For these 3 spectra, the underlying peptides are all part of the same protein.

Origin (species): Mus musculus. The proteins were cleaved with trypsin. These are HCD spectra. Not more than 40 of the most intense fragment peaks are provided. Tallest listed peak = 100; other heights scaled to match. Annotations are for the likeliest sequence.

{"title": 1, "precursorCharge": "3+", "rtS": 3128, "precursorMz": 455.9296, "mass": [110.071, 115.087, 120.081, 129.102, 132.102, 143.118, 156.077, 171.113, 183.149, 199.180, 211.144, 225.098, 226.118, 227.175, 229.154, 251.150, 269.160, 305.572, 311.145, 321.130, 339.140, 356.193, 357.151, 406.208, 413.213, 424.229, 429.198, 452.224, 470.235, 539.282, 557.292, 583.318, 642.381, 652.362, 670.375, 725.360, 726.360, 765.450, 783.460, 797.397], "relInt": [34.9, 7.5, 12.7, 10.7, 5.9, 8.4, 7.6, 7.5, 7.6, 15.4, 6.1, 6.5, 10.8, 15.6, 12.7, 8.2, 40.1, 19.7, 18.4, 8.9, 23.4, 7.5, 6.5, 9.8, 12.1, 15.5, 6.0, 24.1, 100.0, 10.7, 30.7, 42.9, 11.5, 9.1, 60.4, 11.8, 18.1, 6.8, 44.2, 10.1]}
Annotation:
y1: 132.102
y2: 269.160
y3: 356.193
y4: 413.213
y5: 470.235
y6: 583.318
b5: 557.292
b6: 670.375
b7: 783.460
y2-H2O: 251.150
y5-H2O: 452.224
b5-H2O: 539.282
b6-H2O: 652.362
b7-H2O: 765.450
a6: 642.381
internal GL-CO: 143.118
internal GL: 171.113
internal LL-CO: 199.180
internal SH: 225.098
internal LL: 227.175
internal GGSH: 339.140
internal GLEE: 429.198
immonium H: 110.071
Putative peptide: KGLEELLIGGSHL (confidence 99%)

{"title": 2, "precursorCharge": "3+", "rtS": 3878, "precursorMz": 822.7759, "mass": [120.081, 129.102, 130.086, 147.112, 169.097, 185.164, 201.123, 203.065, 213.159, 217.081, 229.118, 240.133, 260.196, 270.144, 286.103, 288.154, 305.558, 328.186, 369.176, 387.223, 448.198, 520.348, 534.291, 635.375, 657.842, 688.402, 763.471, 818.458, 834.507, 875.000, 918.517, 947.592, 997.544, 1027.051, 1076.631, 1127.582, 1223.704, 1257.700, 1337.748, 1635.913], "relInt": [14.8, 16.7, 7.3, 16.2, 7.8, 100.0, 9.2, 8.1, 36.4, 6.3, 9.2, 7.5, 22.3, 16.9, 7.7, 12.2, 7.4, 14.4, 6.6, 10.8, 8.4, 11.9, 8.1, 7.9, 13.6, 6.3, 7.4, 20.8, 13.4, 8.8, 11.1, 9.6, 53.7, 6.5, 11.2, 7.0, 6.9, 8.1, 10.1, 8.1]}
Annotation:
y1: 147.112
y2: 260.196
y4: 520.348
y5: 635.375
y6: 763.471
y7: 834.507
y8: 947.592
y9: 1076.631
y10: 1223.704
y11: 1337.748
y14: 1635.913
y14²⁺: 818.458
y15²⁺: 875.000
y16²⁺: 918.517
y20²⁺: 1127.582
b2: 213.159
b3: 328.186
y1-H2O: 129.102
y1-NH3: 130.086
a2: 185.164
internal SI: 201.123
internal DS: 203.065
internal SE: 217.081
internal LD: 229.118
immonium F: 120.081
Putative peptide: VLDSSESIGLQNFEIAKDFIIK (confidence 99%)

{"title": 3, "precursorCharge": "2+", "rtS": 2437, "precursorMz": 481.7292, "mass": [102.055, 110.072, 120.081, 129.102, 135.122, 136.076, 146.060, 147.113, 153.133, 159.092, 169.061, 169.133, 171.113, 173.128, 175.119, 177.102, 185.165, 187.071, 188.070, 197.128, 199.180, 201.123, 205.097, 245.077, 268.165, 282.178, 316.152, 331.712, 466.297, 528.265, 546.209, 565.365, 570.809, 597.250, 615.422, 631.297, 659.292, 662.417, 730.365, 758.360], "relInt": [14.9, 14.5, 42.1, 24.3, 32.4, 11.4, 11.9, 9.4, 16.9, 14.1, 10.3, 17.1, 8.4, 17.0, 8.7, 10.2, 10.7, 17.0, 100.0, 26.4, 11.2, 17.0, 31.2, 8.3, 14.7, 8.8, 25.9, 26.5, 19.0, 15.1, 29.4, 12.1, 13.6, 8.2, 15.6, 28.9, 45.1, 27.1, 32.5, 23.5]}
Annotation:
y1: 205.097
b4: 546.209
b5: 659.292
b6: 758.360
a5: 631.297
a6: 730.365
immonium W: 159.092
Putative peptide: C(cam)DRNLVW (confidence 85%)

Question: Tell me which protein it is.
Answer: Collagen alpha-1(VI) chain (Col6a1, Q04857).

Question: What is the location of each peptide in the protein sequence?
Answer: CDRNLVW (79-85), KGLEELLIGGSHL (134-146), VLDSSESIGLQNFEIAKDFIIK (618-639).

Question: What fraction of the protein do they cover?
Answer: 42 of its 1025 residues (4%).